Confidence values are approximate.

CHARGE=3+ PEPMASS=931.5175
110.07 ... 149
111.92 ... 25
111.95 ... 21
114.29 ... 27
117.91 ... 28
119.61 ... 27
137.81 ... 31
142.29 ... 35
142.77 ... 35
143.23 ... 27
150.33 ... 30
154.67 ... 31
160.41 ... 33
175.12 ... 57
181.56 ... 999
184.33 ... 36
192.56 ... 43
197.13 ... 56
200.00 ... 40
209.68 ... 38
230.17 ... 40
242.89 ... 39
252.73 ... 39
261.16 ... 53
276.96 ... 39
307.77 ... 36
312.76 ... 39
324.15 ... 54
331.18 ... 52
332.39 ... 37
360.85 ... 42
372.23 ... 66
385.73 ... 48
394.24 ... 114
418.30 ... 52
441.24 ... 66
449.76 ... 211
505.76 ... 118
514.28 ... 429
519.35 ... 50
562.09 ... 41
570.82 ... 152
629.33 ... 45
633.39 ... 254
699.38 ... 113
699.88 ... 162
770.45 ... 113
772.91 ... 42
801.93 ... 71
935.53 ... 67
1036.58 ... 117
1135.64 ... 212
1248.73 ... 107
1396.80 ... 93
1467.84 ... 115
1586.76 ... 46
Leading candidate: (tmtpro)-LTNHQELWAFIVTNLASVYIR
Estimated confidence: firm, 99%
Modifications: a TMTpro tag on the N-terminus | Theoretical neutral mass: 2791.5346 Da | Precursor error: -1.4 ppm | Bond coverage: 13 of 20 | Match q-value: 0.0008 | Protein: MAU2 chromatid cohesion factor homolog (MAU2, Q9Y6X3) | Protein positions: 408-428 | Protein's organism: Homo sapiens | Measured neutral mass: 2791.531 Da | Stretches of unproven order: W8-A9, N14-I20
Peaks accounted for: 110.07 imm. H, 175.12 y1+, 261.16 int. FI, 385.73 b4++, 418.30 b1+, 441.24 b5-NH3++, 449.76 b5++, 505.76 b6-NH3++, 514.28 b6++, 519.35 b2+, 570.82 b7++, 633.39 b3+, 699.38 b9++, 699.88 b9++ iso1, 770.45 b4+, 772.91 b10++, 935.53 y8+, 1036.58 y9+, 1135.64 y10+, 1248.73 y11+

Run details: The sample was obtained from Homo sapiens. Proteolysis: trypsin. These are HCD spectra acquired on Orbitrap Eclipse.